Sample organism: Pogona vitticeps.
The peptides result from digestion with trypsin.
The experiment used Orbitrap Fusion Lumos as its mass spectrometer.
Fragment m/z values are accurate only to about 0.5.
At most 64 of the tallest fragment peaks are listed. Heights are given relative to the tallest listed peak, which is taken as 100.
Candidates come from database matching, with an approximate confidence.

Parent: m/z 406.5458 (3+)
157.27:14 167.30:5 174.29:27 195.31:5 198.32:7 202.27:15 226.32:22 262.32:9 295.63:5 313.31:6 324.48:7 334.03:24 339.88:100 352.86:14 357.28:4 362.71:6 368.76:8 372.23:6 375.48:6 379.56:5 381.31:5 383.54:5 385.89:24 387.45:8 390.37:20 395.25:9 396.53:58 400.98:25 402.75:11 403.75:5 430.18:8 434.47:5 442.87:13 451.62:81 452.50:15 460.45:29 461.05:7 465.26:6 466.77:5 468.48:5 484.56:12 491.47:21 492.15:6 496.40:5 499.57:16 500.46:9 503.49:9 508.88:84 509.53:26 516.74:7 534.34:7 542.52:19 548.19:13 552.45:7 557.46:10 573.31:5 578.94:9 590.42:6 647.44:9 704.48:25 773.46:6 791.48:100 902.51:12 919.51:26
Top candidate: NSPQSGGSLKSR
Confidence: 0.99
Calculated mass: 1216.6160 Da
Precursor error: -0.4 ppm
Matched intensity: 54%
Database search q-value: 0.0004
From protein: Zinc finger C2HC domain-containing protein 1A (ZC2HC1A, A0ABM5GBY0)
Organism: Pogona vitticeps
Residues the ladder does not order: S11-R12
Annotated peaks: 262.32 y2 | 390.37 y3 | 503.49 y4 | 590.42 y5 | 647.44 y6 | 324.48 y6 2+ | 704.48 y7 | 352.86 y7 2+ | 791.48 y8 | 396.53 y8 2+ | 919.51 y9 | 460.45 y9 2+ | 508.88 y10 2+ | 339.88 y10 3+ | 552.45 y11 2+ | 368.76 y11 3+ | 202.27 b2 | 372.23 y3-H2O | 773.46 y8-H2O | 387.45 y8-H2O 2+ | 902.51 y9-NH3 | 400.98 precursor-H2O 3+